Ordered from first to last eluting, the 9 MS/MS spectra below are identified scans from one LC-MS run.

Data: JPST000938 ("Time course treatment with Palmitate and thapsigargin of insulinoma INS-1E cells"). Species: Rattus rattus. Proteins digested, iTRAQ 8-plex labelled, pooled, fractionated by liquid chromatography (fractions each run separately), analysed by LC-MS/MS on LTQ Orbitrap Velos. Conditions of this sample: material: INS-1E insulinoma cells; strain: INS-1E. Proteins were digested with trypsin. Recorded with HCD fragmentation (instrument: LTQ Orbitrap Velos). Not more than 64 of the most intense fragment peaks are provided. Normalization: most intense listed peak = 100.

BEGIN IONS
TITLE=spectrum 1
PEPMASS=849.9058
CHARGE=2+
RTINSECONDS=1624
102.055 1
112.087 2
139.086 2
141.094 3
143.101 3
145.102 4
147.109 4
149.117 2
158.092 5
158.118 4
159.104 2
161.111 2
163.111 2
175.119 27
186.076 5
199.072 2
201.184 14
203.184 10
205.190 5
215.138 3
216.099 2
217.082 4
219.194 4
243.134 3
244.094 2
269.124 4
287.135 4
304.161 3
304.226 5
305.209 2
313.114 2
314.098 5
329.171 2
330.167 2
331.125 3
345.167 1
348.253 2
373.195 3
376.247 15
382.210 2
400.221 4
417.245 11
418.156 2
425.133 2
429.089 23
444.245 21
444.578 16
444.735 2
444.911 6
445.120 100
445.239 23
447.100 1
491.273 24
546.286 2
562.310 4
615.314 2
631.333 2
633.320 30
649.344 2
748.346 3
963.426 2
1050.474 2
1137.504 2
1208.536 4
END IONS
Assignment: [+304.2054]-ADASSSQDSELER, firm
PTMs: an iTRAQ 8-plex tag on the N-terminus; Molecular formula: C60[13C]7H111N20[15N]O30; Precursor mass error: -2.4 ppm; Intensity explained: 35%; Cleavages seen: 11 of 12; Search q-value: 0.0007
Peaks accounted for: 102.055: imm E, 112.087: imm R-NH3, 158.092: y_1-NH3, 175.119: y_1, 287.135: y_2-NH3, 304.161: y_2, 305.209: intact tag, 313.114: int SQD-H2O, 330.167: int SEL, 331.125: int SQD, 348.253: a_1, 376.247: b_1, 400.221: y_3-NH3, 417.245: y_3, 418.156: int SSQD, 491.273: b_2, 546.286: y_4, 562.310: b_3, 615.314: y_5-H2O, 631.333: b_4-H2O, 633.320: y_5, 649.344: b_4, 748.346: y_6, 963.426: y_8, 1050.474: y_9, 1137.504: y_10, 1208.536: y_11

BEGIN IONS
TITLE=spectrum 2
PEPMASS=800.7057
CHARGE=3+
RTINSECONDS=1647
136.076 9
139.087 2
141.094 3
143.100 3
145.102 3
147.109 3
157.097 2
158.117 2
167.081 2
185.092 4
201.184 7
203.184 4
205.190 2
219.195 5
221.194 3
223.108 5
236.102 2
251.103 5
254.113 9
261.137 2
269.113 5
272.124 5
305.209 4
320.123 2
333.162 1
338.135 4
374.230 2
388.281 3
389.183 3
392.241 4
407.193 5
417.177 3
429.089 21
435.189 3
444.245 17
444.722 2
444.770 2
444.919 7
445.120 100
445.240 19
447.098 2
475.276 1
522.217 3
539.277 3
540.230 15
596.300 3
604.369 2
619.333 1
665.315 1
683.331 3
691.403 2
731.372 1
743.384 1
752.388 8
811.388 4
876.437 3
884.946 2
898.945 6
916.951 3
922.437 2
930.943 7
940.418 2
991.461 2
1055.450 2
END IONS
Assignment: [+304.2054]-SM[+15.9949]GSQEDDSGNK[+304.2054]PSSYS, firm
PTMs: an iTRAQ 8-plex tag on the N-terminus, oxidation on M2 and an iTRAQ 8-plex tag on K12; Molecular formula: C83[13C]14H154N26[15N]2O40S; Precursor mass error: -2.3 ppm; Intensity explained: 22%; Cleavages seen: 9 of 16; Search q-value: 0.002
Peaks accounted for: 136.076: imm Y, 251.103: y_2-H2O, 269.113: y_2, 305.209: intact tag, 338.135: y_3-H2O, 392.241: b_1, 475.276: b_2-CH4SO, 522.217: y_5-H2O, 539.277: b_2, 540.230: y_5, 596.300: b_3, 619.333: b_4-CH4SO, 665.315: b_4-H2O, 683.331: b_4, 811.388: b_5, 876.437: b_6-CH4SO, 922.437: b_6-H2O, 930.943: b_12++, 940.418: b_6, 991.461: b_7-CH4SO, 1055.450: b_7

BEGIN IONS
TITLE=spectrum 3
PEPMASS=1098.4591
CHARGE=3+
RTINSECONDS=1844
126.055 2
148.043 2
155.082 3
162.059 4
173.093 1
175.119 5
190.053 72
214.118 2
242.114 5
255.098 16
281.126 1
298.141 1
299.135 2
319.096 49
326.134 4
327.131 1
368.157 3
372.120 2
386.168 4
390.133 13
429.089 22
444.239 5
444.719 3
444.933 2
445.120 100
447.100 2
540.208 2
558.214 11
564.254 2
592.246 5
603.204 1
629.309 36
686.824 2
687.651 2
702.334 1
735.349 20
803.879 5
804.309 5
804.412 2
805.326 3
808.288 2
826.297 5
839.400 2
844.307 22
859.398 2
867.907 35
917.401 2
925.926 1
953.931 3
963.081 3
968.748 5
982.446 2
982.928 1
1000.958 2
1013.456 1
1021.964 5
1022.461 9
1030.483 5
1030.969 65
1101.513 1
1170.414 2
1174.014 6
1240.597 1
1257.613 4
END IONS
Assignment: [+42.0106]-M[+15.9949]EAPGSGSGDGGGDPGGDGAHPDARGPSSGPC[+57.0215]AAAR, good
PTMs: acetylation on the N-terminus, oxidation on M1 and carbamidomethylation on C32; Molecular formula: C128H197N45O54S2; Precursor mass error: +1.8 ppm; Intensity explained: 63%; Cleavages seen: 15 of 35; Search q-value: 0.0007
Peaks accounted for: 155.082: int PG, 162.059: a_1, 175.119: y_1, 190.053: b_1, 214.118: int AAA, 242.114: int PGS, 255.098: b_2-CH4SO, 298.141: int EAP, 299.135: int PGSG, 319.096: b_2, 326.134: b_3-CH4SO, 327.131: int GGDP, 372.120: b_3-H2O, 386.168: int PGSGS, 390.133: b_3, 629.309: y_13++, 686.824: y_14++, 702.334: y_7, 735.349: y_15++, 803.879: y_16++, 839.400: y_17++, 867.907: y_18++, 953.931: y_20++, 968.748: y_33+++, 982.446: y_21++, 1013.456: y_11-NH3, 1021.964: y_22-H2O++, 1022.461: y_22-NH3++, 1030.969: y_22++, 1174.014: y_26++, 1257.613: y_13

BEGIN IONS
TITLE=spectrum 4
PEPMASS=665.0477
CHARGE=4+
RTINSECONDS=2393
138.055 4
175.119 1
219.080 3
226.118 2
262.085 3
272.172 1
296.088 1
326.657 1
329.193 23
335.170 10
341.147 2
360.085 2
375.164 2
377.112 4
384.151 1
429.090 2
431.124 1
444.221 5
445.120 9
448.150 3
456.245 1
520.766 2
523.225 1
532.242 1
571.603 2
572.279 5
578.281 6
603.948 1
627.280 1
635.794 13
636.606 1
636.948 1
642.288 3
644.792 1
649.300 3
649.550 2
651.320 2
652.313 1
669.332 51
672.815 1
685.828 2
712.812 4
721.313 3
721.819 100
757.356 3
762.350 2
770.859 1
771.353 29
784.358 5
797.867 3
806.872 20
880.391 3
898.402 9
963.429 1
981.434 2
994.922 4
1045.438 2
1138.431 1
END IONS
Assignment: [+304.2054]-SSRFEEDDGDVAM[+15.9949]NDPQDGPR, firm
PTMs: an iTRAQ 8-plex tag on the N-terminus and oxidation on M13; Molecular formula: C100[13C]7H165N32[15N]O44S; Precursor mass error: +0.1 ppm; Intensity explained: 87%; Cleavages seen: 15 of 20; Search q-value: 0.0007
Peaks accounted for: 175.119: y_1, 219.080: int AM[+15.9949], 226.118: int PQ, 262.085: int M[+15.9949]N, 272.172: y_2, 326.657: y_6-NH3++, 329.193: y_3, 335.170: y_6++, 341.147: int DPQ, 377.112: int M[+15.9949]ND, 444.221: y_4, 448.150: int AM[+15.9949]ND, 456.245: b_5++, 520.766: b_6++, 523.225: y_9++, 572.279: y_5, 578.281: b_7++, 627.280: b_8-NH3++, 635.794: b_8++, 651.320: y_6-H2O, 652.313: y_6-H2O 13C, 669.332: y_6, 712.812: b_10-H2O++, 721.819: b_10++, 762.350: b_11-H2O++, 771.353: b_11++, 784.358: y_7, 797.867: b_12-H2O++, 806.872: b_12++, 880.391: b_13++, 898.402: y_8, 981.434: y_9-CH4SO, 994.922: b_15++, 1045.438: y_9

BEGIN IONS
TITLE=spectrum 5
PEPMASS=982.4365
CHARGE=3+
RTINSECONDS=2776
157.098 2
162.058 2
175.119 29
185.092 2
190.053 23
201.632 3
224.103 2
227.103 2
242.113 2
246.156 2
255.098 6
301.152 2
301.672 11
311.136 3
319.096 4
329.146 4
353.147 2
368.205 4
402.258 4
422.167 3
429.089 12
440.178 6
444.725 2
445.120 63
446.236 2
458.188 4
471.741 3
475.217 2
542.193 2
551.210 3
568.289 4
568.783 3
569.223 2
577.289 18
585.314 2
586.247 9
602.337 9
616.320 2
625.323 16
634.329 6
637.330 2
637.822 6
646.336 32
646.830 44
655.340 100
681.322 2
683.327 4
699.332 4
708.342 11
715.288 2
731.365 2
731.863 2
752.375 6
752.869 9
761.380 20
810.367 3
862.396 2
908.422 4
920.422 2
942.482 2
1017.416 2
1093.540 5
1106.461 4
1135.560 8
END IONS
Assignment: [+42.0106]-M[+15.9949]EPSGSEQLYEDPDPGGRPQDAEARR, good
PTMs: acetylation on the N-terminus and oxidation on M1; Molecular formula: C120H185N37O48S; Precursor mass error: -0.6 ppm; Intensity explained: 62%; Cleavages seen: 9 of 25; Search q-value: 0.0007
Peaks accounted for: 157.098: int PS-CO, 162.058: a_1, 175.119: y_1, 185.092: int PS, 190.053: b_1, 201.632: y_3++, 224.103: int PSG-H2O, 227.103: int EP, 242.113: int PSG, 255.098: b_2-CH4SO, 301.672: y_5++, 319.096: b_2, 329.146: int PSGS, 368.205: int PGGR, 402.258: y_3, 458.188: int PSGSE, 471.741: y_8++, 542.193: b_5-H2O, 585.314: y_5-NH3, 586.247: int PSGSEQ, 602.337: y_5, 646.336: y_12-H2O++, 646.830: y_12-NH3++, 655.340: y_12++, 752.375: y_14-H2O++, 752.869: y_14-NH3++, 761.380: y_14++, 942.482: y_8, 1017.416: b_9, 1106.461: b_20-NH3++

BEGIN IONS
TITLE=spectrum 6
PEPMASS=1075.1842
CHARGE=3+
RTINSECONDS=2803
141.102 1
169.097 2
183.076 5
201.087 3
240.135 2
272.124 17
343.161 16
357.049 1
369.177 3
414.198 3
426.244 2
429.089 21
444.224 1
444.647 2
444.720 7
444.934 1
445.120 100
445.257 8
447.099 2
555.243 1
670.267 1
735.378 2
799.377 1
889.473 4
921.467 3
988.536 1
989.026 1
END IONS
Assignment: [+42.0106]-SAAAAPAAEGEDTPTPPASEK[+304.2054]EPEM[+15.9949]PGPR, good
PTMs: acetylation on the N-terminus, an iTRAQ 8-plex tag on K21 and oxidation on M25; Molecular formula: C129[13C]7H215N36[15N]O51S; Precursor mass error: +0.4 ppm; Intensity explained: 30%; Cleavages seen: 7 of 28; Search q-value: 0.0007
Peaks accounted for: 183.076: b_2-H2O, 201.087: b_2, 240.135: int AAP, 272.124: b_3, 343.161: b_4, 369.177: int PAAE, 414.198: b_5, 426.244: y_4, 555.243: int PAAEGE, 735.378: y_7-CH4SO, 799.377: y_7, 889.473: y_14-CH4SO++, 921.467: y_14++

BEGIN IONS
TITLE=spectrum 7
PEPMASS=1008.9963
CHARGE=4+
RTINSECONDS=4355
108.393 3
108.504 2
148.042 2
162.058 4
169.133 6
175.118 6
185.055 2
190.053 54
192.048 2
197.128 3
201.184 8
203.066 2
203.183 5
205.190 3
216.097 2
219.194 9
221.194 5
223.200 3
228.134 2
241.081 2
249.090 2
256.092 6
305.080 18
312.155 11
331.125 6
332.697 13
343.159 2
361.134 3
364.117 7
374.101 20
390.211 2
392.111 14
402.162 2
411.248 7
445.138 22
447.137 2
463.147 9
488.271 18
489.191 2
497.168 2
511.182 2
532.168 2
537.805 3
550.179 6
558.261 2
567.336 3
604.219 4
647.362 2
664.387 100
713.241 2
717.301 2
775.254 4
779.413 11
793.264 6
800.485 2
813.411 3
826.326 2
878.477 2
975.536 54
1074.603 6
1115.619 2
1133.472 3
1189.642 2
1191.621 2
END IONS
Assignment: [+42.0106]-M[+15.9949]DSASQDINLNSPNK[+304.2054]GVLSDFM[+15.9949]TDVPVDPGVVHR, good
PTMs: acetylation on the N-terminus, oxidation on M1, an iTRAQ 8-plex tag on K15 and oxidation on M22; Molecular formula: C164[13C]7H274N47[15N]O60S2; Precursor mass error: +1.2 ppm; Intensity explained: 86%; Cleavages seen: 15 of 33; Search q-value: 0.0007
Peaks accounted for: 162.058: a_1, 169.133: int VP-CO, 175.118: y_1, 185.055: int DS-H2O, 190.053: b_1, 197.128: int VP, 203.066: int DS, 216.097: int SQ, 228.134: int IN, 241.081: b_2-CH4SO, 249.090: int M[+15.9949]T, 305.080: b_2, 312.155: int DVP, 331.125: int SQD, 332.697: y_6++, 343.159: int DIN, 361.134: int DSAS, 364.117: a_3, 374.101: b_3-H2O, 390.211: y_7++, 392.111: b_3, 402.162: int ASQD, 411.248: y_3, 445.138: b_4-H2O, 463.147: b_4, 488.271: y_9++, 497.168: int SDFM[+15.9949], 511.182: int DFM[+15.9949]T, 532.168: b_5-H2O, 537.805: y_10++, 550.179: b_5, 567.336: y_5, 647.362: y_6-NH3, 664.387: y_6, 775.254: b_7-H2O, 779.413: y_7, 793.264: b_7, 800.485: int PNK[+304.2054]GV, 878.477: y_8, 975.536: y_9, 1074.603: y_10, 1133.472: b_10

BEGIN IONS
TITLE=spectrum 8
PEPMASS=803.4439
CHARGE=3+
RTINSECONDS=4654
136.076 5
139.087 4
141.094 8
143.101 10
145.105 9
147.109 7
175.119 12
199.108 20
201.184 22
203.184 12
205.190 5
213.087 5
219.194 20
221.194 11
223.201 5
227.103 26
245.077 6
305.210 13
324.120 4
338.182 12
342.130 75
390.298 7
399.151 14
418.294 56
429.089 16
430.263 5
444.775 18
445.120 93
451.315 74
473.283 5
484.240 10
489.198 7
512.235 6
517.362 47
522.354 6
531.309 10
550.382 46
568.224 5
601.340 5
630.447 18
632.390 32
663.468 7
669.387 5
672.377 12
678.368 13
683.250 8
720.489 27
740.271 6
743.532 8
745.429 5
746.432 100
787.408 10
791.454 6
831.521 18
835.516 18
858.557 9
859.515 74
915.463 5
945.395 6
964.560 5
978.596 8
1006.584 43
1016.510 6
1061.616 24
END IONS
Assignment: [+304.2054]-LVDNIFPEDPEDGLVK[+304.2054], firm
PTMs: an iTRAQ 8-plex tag on the N-terminus and an iTRAQ 8-plex tag on K16; Molecular formula: C95[13C]14H174N24[15N]2O34; Precursor mass error: +0.1 ppm; Intensity explained: 66%; Cleavages seen: 13 of 15; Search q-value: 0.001
Peaks accounted for: 199.108: int PE-CO, 213.087: int DP, 227.103: int PE, 245.077: int ED, 305.210: intact tag, 324.120: int PED-H2O, 342.130: int PED, 390.298: a_1, 399.151: int PEDG, 418.294: b_1, 451.315: y_1, 489.198: int FPED, 512.235: int PEDGL, 517.362: b_2, 531.309: y_7++, 550.382: y_2, 568.224: int PEDPE, 632.390: b_3, 663.468: y_3, 683.250: int PEDPED, 720.489: y_4, 746.432: b_4, 831.521: a_5, 835.516: y_5, 859.515: b_5, 964.560: y_6, 978.596: a_6, 1006.584: b_6, 1061.616: y_7

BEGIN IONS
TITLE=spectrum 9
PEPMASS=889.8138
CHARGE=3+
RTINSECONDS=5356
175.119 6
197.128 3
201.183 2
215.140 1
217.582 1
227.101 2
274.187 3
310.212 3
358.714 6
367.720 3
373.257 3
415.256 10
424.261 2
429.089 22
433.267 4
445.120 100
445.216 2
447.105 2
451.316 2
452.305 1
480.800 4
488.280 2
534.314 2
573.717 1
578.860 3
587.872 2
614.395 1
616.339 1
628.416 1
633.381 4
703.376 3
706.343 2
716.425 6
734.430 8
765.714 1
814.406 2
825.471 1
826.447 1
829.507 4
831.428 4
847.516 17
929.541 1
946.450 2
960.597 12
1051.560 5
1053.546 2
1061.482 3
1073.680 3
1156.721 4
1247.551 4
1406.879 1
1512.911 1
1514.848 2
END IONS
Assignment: [+304.2054]-QTVTLLLTVFGEDDQSQDVVR, good
PTMs: an iTRAQ 8-plex tag on the N-terminus; Molecular formula: C109[13C]7H191N30[15N]O40; Precursor mass error: +4.7 ppm; Intensity explained: 37%; Cleavages seen: 17 of 20; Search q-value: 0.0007
Peaks accounted for: 175.119: y_1, 274.187: y_2, 373.257: y_3, 415.256: int TVTL, 433.267: b_1, 488.280: y_4, 534.314: b_2, 616.339: y_5, 633.381: b_3, 703.376: y_6, 716.425: b_4-H2O, 734.430: b_4, 814.406: y_7-NH3, 829.507: b_5-H2O, 831.428: y_7, 847.516: b_5, 946.450: y_8, 960.597: b_6, 1061.482: y_9, 1073.680: b_7, 1156.721: b_8-H2O, 1247.551: y_11